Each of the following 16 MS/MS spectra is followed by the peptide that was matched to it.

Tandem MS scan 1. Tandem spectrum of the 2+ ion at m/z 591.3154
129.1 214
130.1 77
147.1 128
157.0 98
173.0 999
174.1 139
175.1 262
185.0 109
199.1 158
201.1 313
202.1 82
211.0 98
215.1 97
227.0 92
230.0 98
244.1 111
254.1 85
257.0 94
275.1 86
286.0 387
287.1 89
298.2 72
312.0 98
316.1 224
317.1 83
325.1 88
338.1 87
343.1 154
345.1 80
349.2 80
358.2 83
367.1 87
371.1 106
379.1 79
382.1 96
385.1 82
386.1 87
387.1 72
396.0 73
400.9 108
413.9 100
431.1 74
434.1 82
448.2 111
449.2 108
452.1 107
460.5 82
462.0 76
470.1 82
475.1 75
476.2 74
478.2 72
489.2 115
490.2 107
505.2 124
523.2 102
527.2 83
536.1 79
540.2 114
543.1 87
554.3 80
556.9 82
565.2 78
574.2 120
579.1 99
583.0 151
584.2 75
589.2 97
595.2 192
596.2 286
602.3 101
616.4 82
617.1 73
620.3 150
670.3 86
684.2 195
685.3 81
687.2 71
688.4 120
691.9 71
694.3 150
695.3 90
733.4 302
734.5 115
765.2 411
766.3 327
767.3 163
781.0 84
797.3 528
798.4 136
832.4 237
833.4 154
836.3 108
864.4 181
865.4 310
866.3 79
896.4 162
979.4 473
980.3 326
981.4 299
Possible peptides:
  DGLVLDM[+15.9949]FKK [near certain, 99%]
Identified fragments:
ion	m/z
y1	147.1
b2	173.0
y2	275.1
b3	286.0
b4-H2O	367.1
b4	385.1
y8 2+	505.2
b6-H2O	595.2
y5	684.2
y5 isotope	685.3
y6	797.3
y6 isotope	798.4
y7	896.4

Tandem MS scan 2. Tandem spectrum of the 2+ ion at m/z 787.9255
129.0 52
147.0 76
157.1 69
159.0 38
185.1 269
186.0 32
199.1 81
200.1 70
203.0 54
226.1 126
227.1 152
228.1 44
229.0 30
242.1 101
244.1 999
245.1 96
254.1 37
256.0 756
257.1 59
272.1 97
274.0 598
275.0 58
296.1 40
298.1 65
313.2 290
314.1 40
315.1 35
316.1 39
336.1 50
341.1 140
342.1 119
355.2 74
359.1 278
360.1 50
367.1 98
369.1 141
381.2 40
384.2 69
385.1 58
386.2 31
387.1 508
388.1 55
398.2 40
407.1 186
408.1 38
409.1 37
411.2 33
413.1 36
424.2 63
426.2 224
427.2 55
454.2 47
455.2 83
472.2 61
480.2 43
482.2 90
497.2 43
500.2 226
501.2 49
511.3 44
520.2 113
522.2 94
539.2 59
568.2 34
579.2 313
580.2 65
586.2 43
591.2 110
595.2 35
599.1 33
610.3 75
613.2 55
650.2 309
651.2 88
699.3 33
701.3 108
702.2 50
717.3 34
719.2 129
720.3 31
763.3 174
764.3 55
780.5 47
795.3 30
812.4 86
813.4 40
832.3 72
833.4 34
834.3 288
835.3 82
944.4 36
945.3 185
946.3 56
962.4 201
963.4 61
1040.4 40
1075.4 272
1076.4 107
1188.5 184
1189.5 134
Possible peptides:
  DSAILLQAIAGYDPK [near certain, 99%]
Identified fragments:
ion	m/z
y1-H2O	129.0
y1	147.0
b2-H2O	185.1
b2	203.0
y2-H2O	226.1
y2-NH3	227.1
y2	244.1
b3-H2O	256.0
b3	274.0
y3-H2O	341.1
y3	359.1
y3 isotope	360.1
b4-H2O	369.1
b4	387.1
b4 isotope	388.1
a5	472.2
b5-H2O	482.2
b5	500.2
b5 isotope	501.2
y4	522.2
y5	579.2
y5 isotope	580.2
b6-H2O	595.2
b6	613.2
y6	650.2
y6 isotope	651.2
y7	763.3
y7 isotope	764.3
b8-NH3	795.3
b8	812.4
b8 isotope	813.4
y8	834.3
y8 isotope	835.3
y9-H2O	944.4
y9-NH3	945.3
y9-NH3 isotope	946.3
y9	962.4
y9 isotope	963.4
y10	1075.4
y10 isotope	1076.4
y11	1188.5
y11 isotope	1189.5

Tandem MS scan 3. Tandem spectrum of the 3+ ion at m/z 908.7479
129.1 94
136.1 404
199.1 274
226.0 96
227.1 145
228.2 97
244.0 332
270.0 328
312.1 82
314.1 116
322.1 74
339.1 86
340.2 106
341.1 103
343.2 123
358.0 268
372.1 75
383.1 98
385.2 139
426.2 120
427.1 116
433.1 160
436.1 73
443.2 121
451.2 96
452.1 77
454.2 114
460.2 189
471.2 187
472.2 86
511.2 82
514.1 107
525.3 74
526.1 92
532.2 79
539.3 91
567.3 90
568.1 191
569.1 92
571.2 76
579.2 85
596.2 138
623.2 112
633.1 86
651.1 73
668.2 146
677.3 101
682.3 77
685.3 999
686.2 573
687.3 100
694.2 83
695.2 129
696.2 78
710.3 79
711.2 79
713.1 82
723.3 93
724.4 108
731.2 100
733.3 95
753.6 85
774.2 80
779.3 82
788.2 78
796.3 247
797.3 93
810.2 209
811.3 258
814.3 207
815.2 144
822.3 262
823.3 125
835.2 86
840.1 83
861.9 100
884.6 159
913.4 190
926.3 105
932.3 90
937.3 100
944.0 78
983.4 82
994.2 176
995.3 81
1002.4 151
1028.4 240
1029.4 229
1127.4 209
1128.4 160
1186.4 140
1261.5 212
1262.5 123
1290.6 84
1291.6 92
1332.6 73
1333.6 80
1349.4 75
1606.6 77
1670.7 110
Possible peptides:
  NENISDTLDPGDYYVDVEPQNQAK [near certain, 99%]
Identified fragments:
ion	m/z
y1-H2O	129.1
immonium Y	136.1
b2-H2O	226.0
b2	244.0
y6 2+	343.2
b3	358.0
y4-NH3 or a4	443.2
y4	460.2
b4	471.2
y5-NH3	571.2
y6-NH3	668.2
y6	685.3
y6 isotope	686.2
b7	774.2
y7-H2O	796.3
y7	814.3
y15 2+	861.9
y8	913.4
b9	1002.4
y9	1028.4
y10 or y20 2+	1127.4
y11	1290.6

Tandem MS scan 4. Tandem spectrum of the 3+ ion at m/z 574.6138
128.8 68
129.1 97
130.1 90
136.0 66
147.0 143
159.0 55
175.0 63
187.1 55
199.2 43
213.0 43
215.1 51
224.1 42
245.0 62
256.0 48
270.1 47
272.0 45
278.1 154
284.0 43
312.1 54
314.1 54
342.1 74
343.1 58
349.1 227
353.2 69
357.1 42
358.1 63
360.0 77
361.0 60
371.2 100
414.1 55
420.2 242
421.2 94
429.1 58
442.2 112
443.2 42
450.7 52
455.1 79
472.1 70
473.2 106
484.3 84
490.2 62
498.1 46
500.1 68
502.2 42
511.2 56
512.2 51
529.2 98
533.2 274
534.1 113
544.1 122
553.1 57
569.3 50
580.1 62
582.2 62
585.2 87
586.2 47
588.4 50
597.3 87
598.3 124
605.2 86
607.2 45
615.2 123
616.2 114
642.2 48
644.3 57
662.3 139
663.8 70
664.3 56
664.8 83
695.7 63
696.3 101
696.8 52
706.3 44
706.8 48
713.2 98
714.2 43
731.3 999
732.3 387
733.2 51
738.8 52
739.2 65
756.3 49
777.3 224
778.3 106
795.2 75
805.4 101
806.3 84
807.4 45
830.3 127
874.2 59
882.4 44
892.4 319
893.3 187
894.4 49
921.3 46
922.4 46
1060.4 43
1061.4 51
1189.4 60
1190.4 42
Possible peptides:
  KLEASSDVDDELAAMK [near certain, 99%]
Identified fragments:
ion	m/z
y1	147.0
b2-H2O	224.1
y2	278.1
y3	349.1
b3-H2O	353.2
b3	371.2
y4	420.2
y4 isotope	421.2
b4	442.2
b4 isotope	443.2
b9 2+	473.2
b5-H2O	511.2
b5	529.2
y5	533.2
y5 isotope	534.1
y11 2+	597.3
b6-H2O	598.3
y6-H2O	644.3
y6	662.3
b7-H2O	713.2
b7-H2O isotope	714.2
b7	731.3
b7 isotope	732.3
y7	777.3
y7 isotope	778.3
b8	830.3
y8	892.4
y8 isotope	893.3
b10	1060.4
b11	1189.4
b11 isotope	1190.4

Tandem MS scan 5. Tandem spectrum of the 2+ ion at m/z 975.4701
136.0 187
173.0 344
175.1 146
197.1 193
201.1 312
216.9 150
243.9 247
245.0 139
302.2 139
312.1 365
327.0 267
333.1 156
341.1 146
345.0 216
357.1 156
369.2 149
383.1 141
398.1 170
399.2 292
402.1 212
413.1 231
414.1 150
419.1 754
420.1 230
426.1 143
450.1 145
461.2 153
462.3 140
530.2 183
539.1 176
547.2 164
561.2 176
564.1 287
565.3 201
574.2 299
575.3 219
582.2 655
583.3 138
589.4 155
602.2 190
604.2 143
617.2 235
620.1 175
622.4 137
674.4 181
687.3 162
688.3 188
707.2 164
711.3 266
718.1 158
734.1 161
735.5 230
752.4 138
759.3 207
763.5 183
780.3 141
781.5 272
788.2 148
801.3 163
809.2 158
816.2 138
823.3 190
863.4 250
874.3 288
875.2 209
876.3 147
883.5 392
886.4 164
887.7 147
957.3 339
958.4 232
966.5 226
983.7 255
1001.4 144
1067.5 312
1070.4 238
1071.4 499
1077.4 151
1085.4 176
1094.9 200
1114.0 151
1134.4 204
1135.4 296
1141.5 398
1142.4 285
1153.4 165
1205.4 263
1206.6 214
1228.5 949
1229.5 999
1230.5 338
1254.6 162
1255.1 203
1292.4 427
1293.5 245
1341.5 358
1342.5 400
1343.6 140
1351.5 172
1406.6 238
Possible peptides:
  SITDQLSALM[+15.9949]YEYPFR [near certain, 99%]
Identified fragments:
ion	m/z
immonium Y	136.0
a2	173.0
y1	175.1
b2	201.1
b3	302.2
b4-H2O	399.2
y3-NH3	402.1
y3	419.1
y3 isotope	420.1
y4	582.2
y4 isotope	583.3
y5	711.3
y6	874.3
y6 isotope	875.2
parent-H2O 2+	966.5
y8	1134.4
y9	1205.4
y9 isotope	1206.6
y10	1292.4
y10 isotope	1293.5
b12-NH3	1351.5

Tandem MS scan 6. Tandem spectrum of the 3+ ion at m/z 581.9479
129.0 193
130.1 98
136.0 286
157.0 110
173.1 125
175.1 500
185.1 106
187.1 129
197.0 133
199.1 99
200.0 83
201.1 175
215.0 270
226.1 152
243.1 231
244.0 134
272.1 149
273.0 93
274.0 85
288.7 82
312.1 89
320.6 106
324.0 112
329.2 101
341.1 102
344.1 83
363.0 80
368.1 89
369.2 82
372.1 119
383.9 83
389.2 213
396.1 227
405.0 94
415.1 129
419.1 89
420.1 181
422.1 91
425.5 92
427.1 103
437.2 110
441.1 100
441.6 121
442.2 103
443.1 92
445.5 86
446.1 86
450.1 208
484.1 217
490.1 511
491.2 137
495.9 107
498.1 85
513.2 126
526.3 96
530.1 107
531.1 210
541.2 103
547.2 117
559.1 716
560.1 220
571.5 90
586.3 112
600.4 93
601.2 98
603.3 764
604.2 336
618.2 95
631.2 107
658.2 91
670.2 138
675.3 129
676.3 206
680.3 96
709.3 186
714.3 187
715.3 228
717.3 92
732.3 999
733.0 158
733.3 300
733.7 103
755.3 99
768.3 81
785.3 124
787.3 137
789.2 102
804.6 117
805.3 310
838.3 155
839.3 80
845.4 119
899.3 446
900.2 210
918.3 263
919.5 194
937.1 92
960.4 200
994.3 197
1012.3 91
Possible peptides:
  GSNHYPQDIELTVDR [near certain, 99%]
Identified fragments:
ion	m/z
immonium Y	136.0
y1-H2O	157.0
y1	175.1
y2-H2O	272.1
y3-NH3	372.1
y3	389.2
b4	396.1
b8 2+	450.1
y4	490.1
y4 isotope	491.2
b5-H2O	541.2
b5	559.1
b5 isotope	560.1
b10 2+	571.5
y5	603.3
y5 isotope	604.2
y6-NH3	715.3
y6	732.3
y7	845.4
b8	899.3
b8 isotope	900.2
y8	960.4
b9	1012.3

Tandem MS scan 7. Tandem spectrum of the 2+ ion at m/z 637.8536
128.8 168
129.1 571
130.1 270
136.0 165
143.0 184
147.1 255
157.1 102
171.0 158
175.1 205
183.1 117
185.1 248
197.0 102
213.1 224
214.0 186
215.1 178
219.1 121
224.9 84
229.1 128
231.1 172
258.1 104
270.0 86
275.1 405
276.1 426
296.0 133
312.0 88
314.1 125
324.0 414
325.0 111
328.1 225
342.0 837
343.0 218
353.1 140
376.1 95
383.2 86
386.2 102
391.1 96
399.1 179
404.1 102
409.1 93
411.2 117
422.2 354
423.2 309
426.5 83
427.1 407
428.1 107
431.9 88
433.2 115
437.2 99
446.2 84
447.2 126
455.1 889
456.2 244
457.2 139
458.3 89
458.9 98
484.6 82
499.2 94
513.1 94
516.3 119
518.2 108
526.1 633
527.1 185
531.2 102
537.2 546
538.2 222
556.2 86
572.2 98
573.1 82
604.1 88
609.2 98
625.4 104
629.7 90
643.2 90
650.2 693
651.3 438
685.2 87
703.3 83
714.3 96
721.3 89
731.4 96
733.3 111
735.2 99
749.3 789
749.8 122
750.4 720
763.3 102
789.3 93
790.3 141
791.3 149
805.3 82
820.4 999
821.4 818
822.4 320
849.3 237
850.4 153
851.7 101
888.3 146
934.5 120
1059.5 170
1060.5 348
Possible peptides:
  [-17.0265]-QTELAVIDFKK [near certain, 99%]
Identified fragments:
ion	m/z
y1	147.1
a2	185.1
b2	213.1
y2-NH3	258.1
y2	275.1
a3	314.1
b3-H2O	324.0
b3	342.0
y3-H2O	404.1
y3	422.2
a4	427.1
b4-H2O	437.2
b4	455.1
b4 isotope	456.2
b5	526.1
b5 isotope	527.1
y4	537.2
y4 isotope	538.2
y5	650.2
b7-NH3	721.3
y6-H2O	731.4
y6	749.3
y7	820.4

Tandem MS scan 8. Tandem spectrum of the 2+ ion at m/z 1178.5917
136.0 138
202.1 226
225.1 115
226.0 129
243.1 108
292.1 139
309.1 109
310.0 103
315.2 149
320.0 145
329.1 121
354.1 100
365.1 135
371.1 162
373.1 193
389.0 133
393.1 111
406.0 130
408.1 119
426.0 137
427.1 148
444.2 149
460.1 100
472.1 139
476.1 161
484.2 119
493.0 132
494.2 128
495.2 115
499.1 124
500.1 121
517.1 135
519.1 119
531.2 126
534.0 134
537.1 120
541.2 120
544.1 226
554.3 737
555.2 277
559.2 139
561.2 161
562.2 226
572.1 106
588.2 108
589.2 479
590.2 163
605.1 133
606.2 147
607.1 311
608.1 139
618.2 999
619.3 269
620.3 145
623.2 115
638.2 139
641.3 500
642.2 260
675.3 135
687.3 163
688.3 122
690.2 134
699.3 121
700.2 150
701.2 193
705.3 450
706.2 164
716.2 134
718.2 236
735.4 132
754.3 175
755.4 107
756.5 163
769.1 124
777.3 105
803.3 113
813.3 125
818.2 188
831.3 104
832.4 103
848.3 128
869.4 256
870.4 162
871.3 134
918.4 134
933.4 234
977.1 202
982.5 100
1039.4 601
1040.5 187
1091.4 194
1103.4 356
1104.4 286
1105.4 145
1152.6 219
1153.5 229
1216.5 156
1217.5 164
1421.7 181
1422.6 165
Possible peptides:
  EISNYQLEYLGIDISPQM[+15.9949]VK [near certain, 99%]
Identified fragments:
ion	m/z
immonium Y	136.0
b2-H2O	225.1
b2	243.1
y3	393.1
b4-H2O	426.0
b4-NH3	427.1
b4	444.2
b5-H2O	589.2
b5	607.1
b5 isotope	608.1
y5	618.2
y5 isotope	619.3
y6-H2O	687.3
y12 2+	690.2
y6	705.3
y6 isotope	706.2
b6-NH3	718.2
y7	818.2
b7-NH3	831.3
b7	848.3
y8	933.4
y10	1103.4
y10 isotope	1104.4
y11	1216.5

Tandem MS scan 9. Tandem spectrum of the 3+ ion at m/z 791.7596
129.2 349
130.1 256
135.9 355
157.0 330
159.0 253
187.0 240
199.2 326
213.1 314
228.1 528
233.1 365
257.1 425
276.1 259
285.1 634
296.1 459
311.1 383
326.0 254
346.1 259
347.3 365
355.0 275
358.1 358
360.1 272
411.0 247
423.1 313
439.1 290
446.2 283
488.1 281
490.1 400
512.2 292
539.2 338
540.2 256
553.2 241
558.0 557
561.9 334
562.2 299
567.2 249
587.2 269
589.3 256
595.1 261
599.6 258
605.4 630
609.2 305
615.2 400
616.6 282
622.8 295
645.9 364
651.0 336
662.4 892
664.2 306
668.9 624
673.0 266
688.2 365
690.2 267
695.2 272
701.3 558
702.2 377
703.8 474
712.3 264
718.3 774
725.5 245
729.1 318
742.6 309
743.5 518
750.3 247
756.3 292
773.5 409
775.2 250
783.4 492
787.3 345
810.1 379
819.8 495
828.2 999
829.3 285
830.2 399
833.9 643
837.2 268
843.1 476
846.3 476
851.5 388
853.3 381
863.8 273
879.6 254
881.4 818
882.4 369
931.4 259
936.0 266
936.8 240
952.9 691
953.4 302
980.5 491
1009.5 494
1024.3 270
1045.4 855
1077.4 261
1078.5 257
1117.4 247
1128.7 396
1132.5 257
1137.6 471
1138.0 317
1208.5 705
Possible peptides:
  VGQALSTRPDLASPVYLDELTK [near certain, 99%]
Identified fragments:
ion	m/z
immonium Y	135.9
b2	157.0
a3	257.1
b3	285.1
y4	490.1
y5-H2O	587.2
b12 2+	605.4
y6	718.3
b16 2+	828.2
y7	881.4
y7 isotope	882.4
y17 2+	952.9
y8	980.5
y18 2+	1009.5
y19 2+	1045.4
y9	1077.4
y21 2+	1137.6

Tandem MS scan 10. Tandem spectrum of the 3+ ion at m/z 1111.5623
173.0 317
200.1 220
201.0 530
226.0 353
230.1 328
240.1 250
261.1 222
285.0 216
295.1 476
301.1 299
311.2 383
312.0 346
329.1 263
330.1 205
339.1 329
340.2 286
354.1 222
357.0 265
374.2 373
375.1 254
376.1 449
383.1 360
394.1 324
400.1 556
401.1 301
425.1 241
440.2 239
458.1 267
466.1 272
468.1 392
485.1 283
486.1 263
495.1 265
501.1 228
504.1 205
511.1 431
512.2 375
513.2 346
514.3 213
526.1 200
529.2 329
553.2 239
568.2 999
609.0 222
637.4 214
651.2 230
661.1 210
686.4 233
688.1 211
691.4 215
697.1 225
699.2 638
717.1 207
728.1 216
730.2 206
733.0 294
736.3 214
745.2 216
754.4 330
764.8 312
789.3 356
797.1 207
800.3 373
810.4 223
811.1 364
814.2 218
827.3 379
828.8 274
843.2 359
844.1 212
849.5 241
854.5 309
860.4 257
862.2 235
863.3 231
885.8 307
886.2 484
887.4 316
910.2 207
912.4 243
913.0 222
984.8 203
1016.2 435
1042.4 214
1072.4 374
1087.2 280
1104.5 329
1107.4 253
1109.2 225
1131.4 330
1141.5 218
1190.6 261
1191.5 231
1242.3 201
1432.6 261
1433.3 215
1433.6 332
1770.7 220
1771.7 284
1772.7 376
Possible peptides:
  VTQAEVGNIFFVEQPQLNQSYIQMGHLGGK [very likely, 90%]
Identified fragments:
ion	m/z
a2	173.0
b2	201.0
y3	261.1
a3	301.1
b3	329.1
y4	374.2
b4-NH3	383.1
b4	400.1
a5	501.1
y5	511.1
b5	529.2
y6	568.2
y7	699.2
y8-NH3	810.4
y8	827.3
y16 2+	886.2
b9	912.4
b10-NH3	1042.4
b19 2+	1072.4
y11	1190.6
y11 isotope	1191.5
y13	1432.6
y16 or b16-NH3	1770.7

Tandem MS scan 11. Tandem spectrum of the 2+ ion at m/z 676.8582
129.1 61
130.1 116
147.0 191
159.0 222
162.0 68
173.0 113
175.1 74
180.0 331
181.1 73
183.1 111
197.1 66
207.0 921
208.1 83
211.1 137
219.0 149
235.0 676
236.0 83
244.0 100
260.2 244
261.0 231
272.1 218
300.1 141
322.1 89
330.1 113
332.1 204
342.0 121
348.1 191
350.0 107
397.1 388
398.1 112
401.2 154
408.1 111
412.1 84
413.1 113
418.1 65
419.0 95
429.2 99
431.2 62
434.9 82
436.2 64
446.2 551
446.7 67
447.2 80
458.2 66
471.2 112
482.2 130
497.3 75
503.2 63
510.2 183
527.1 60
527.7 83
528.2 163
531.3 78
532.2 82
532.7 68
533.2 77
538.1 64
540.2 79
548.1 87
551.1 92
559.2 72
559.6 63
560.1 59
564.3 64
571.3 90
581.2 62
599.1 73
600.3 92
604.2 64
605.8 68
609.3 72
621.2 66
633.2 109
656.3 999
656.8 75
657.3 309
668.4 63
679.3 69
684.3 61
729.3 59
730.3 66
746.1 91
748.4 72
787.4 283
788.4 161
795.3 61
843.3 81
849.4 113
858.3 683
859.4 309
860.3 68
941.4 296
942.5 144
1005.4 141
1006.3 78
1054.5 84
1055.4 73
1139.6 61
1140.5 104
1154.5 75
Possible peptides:
  SFLM[+15.9949]AMPIWLK [near certain, 99%]
Identified fragments:
ion	m/z
y1-H2O	129.1
y1	147.0
immonium W	159.0
a2	207.0
b2	235.0
y2	260.2
b3-H2O	330.1
b3	348.1
y3-NH3	429.2
y3	446.2
y8 2+	503.2
b5-H2O	548.1
y4	559.2
y5	656.3
b6-H2O	679.3
y6	787.4
y6 isotope	788.4
y7	858.3
y7 isotope	859.4
y8	1005.4
y8 isotope	1006.3

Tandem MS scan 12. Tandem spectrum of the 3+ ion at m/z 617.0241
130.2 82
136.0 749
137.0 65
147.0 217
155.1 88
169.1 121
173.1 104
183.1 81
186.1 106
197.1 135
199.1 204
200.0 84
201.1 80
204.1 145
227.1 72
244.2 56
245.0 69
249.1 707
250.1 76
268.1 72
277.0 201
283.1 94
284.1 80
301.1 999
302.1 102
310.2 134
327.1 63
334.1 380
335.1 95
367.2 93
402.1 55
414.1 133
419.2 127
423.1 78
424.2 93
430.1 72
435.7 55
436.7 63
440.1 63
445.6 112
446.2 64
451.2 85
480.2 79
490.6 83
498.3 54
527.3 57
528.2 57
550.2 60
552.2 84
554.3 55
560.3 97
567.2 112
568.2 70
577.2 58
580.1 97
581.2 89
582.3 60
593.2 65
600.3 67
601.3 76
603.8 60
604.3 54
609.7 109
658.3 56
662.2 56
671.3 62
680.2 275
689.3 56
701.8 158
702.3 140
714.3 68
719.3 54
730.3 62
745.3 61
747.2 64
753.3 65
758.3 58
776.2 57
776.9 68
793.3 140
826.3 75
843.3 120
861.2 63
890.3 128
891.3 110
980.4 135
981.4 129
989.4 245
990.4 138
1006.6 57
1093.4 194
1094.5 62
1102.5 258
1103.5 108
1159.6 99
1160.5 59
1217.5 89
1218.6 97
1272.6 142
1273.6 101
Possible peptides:
  YLGLPVILHESNVLPGK [near certain, 98%]
Identified fragments:
ion	m/z
immonium Y	136.0
y1	147.0
y2-H2O	186.1
y2	204.1
a2	249.1
b2	277.0
y3-H2O	283.1
y3	301.1
b3	334.1
y4	414.1
a4	419.2
y9 2+	490.6
y11 2+	603.8
y13 2+	701.8
y7	714.3
y14 2+	758.3
y8-NH3	826.3
y8 or y16 2+	843.3
y9	980.4
b9	1006.6
y10	1093.4
y10 isotope	1094.5

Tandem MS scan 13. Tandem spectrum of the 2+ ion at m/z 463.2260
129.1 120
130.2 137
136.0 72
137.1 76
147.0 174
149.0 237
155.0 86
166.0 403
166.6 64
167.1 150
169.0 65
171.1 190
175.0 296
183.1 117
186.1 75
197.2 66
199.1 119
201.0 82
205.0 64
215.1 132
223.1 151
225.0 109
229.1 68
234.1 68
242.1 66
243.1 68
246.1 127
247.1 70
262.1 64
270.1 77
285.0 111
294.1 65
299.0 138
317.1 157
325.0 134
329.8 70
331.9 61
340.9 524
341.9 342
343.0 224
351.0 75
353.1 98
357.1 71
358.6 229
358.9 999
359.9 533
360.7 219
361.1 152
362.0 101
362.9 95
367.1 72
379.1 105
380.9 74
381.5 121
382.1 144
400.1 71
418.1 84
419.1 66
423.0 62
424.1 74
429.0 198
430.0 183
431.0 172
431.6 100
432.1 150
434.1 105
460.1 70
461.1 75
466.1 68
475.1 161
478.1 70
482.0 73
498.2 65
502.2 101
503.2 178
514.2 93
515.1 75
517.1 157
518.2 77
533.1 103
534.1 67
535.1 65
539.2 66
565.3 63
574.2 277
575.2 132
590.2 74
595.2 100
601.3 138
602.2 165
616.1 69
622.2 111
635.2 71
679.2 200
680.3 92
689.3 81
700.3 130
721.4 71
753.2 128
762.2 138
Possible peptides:
  VM[+15.9949]GFDNVK [very likely, 90%]
Identified fragments:
ion	m/z
y1	147.0
y2	246.1
y4	475.1
y5	622.2
y6	679.2
y6 isotope	680.3
b7-NH3	762.2

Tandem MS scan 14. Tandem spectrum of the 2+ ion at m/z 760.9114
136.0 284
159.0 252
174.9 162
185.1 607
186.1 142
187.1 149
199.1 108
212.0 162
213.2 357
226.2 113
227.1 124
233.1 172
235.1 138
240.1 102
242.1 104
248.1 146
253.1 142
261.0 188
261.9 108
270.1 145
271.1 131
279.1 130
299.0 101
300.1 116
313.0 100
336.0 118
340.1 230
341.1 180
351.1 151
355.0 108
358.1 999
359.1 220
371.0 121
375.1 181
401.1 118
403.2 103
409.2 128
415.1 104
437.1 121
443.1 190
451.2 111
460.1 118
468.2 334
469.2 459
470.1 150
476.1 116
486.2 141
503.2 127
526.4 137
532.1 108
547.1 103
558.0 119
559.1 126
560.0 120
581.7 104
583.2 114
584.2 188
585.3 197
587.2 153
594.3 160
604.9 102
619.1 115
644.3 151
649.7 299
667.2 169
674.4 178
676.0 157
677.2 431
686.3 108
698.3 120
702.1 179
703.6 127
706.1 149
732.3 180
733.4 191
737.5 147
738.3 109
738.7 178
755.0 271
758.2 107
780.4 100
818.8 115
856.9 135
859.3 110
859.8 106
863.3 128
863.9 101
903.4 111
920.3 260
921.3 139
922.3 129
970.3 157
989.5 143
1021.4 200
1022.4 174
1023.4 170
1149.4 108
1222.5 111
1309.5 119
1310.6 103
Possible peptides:
  LVSSLTGMFVQPNK [near certain, 99%]
Identified fragments:
ion	m/z
a2	185.1
b2	213.2
y2	261.0
b3	300.1
y3-H2O	340.1
y3	358.1
y4-H2O	468.2
y4-NH3	469.2
y4-NH3 isotope	470.1
y4	486.2
b6-H2O	583.2
y5	585.3
y6	732.3
y7	863.3
y8-NH3	903.4
y8	920.3
y8 isotope	921.3
y9	1021.4

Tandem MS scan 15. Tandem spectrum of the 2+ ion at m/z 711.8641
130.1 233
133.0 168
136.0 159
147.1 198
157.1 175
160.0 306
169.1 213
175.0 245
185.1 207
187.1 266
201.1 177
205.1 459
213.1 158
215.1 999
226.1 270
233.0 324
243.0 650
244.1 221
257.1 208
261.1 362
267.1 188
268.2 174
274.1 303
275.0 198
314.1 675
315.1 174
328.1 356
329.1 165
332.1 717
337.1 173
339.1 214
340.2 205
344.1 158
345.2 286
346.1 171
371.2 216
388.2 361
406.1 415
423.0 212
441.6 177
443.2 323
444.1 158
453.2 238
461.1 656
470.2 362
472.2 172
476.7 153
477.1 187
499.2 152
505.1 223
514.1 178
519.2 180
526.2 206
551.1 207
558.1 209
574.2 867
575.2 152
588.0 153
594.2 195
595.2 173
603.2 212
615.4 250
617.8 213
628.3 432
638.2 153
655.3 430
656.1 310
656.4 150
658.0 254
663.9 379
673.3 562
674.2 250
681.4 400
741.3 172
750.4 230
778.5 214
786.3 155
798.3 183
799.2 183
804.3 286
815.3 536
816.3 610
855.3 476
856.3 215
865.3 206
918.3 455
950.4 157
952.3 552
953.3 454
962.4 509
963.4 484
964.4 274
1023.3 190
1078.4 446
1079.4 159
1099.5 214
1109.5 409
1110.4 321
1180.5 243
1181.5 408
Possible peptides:
  LEAFFC[+57.0215]GQPVVR [near certain, 99%]
Identified fragments:
ion	m/z
y1	175.0
a2	215.1
b2	243.0
y2-NH3	257.1
y2	274.1
b3	314.1
y6 2+	328.1
b4-H2O	443.2
y4-NH3	453.2
b4	461.1
y4	470.2
y6-NH3	638.2
y6	655.3
y7-NH3	798.3
y7	815.3
y8	962.4
y9	1109.5
y9 isotope	1110.4
y10	1180.5

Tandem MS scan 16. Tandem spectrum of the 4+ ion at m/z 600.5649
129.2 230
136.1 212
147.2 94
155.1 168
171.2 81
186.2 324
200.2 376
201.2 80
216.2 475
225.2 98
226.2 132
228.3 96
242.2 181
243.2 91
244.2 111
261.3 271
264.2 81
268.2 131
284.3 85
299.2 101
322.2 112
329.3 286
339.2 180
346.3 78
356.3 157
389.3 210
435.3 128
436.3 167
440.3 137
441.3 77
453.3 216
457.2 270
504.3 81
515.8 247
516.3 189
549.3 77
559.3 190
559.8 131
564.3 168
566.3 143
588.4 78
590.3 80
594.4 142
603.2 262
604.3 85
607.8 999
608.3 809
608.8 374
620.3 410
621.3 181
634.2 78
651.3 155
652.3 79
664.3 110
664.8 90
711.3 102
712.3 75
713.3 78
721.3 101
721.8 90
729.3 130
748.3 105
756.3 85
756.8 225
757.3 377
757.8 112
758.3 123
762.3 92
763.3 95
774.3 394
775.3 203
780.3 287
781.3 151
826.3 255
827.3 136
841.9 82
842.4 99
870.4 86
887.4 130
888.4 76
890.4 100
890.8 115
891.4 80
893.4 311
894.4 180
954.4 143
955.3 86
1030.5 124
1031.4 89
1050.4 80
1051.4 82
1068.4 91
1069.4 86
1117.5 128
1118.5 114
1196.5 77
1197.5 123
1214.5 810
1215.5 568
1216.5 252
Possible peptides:
  TNLQYPGLANIPSHLEFDKNK [near certain, 99%]
Identified fragments:
ion	m/z
immonium Y	136.1
y1	147.2
b2	216.2
y2	261.3
b3	329.3
y3	389.3
b4	457.2
y4	504.3
b5-NH3	603.2
b5-NH3 isotope	604.3
y10 2+	607.8
b5	620.3
b5 isotope	621.3
y5-NH3	634.2
y5	651.3
y5 isotope	652.3
y11 2+	664.3
y12 2+	721.3
y13 2+	756.8
y6-H2O	762.3
y6-NH3	763.3
b7	774.3
b7 isotope	775.3
y6	780.3
y6 isotope	781.3
y15 2+	841.9
b8-NH3	870.4
b8	887.4
b8 isotope	888.4
y16 2+	890.8
y7	893.4
y7 isotope	894.4
y8	1030.5
y8 isotope	1031.4
y9	1117.5
y9 isotope	1118.5
y10-H2O	1196.5
y10	1214.5
y10 isotope	1215.5

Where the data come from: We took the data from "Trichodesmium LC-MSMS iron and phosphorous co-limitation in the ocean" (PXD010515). The biological material was derived from Trichodesmium erythraeum IMS101. Conditions of this sample: strain: IMS101. The proteins were cleaved with trypsin. Instrument used: Orbitrap Fusion. Expect fragment mass errors of up to 0.5 m/z.